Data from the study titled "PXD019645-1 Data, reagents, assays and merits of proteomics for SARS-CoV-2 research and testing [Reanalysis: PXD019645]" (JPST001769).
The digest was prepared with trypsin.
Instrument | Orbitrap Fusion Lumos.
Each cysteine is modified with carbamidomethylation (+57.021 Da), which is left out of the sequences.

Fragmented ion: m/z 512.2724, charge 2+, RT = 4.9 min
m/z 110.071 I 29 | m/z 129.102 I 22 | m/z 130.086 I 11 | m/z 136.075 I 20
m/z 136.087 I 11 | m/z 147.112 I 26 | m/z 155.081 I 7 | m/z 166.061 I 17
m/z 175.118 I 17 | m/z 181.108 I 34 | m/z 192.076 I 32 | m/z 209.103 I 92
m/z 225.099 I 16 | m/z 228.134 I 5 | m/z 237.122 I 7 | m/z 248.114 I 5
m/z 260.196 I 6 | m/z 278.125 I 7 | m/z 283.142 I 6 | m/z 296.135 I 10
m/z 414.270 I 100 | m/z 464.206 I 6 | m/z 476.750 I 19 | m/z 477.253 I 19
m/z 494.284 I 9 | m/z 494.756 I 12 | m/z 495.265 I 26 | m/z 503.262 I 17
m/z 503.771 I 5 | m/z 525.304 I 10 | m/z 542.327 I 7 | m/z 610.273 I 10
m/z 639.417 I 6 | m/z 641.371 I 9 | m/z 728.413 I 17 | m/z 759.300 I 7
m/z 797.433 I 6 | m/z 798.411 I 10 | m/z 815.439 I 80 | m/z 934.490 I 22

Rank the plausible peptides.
{"AHSWQPGIK": 0.99}

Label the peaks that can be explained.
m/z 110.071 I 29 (imm(H)) | m/z 129.102 I 22 (y1-H2O) | m/z 130.086 I 11 (y1-NH3) | m/z 136.075 I 20 (none)
m/z 136.087 I 11 (none) | m/z 147.112 I 26 (y1) | m/z 155.081 I 7 (int. PG) | m/z 166.061 I 17 (none)
m/z 175.118 I 17 (none) | m/z 181.108 I 34 (a2) | m/z 192.076 I 32 (none) | m/z 209.103 I 92 (b2)
m/z 225.099 I 16 (int. HS) | m/z 228.134 I 5 (none) | m/z 237.122 I 7 (none) | m/z 248.114 I 5 (none)
m/z 260.196 I 6 (y2) | m/z 278.125 I 7 (b3-H2O) | m/z 283.142 I 6 (none) | m/z 296.135 I 10 (b3)
m/z 414.270 I 100 (y4) | m/z 464.206 I 6 (b4-H2O) | m/z 476.750 I 19 (y8(2+)) | m/z 477.253 I 19 (y8(2+) iso1)
m/z 494.284 I 9 (none) | m/z 494.756 I 12 (none) | m/z 495.265 I 26 (none) | m/z 503.262 I 17 (prec-H2O(2+))
m/z 503.771 I 5 (none) | m/z 525.304 I 10 (y5-NH3) | m/z 542.327 I 7 (y5) | m/z 610.273 I 10 (b5)
m/z 639.417 I 6 (none) | m/z 641.371 I 9 (none) | m/z 728.413 I 17 (y6) | m/z 759.300 I 7 (none)
m/z 797.433 I 6 (y7-H2O) | m/z 798.411 I 10 (y7-NH3) | m/z 815.439 I 80 (y7) | m/z 934.490 I 22 (y8-H2O)

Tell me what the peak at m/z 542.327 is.
Assignment for m/z 542.327: y5, i.e. the last 5 residues (QPGIK), charge 1+.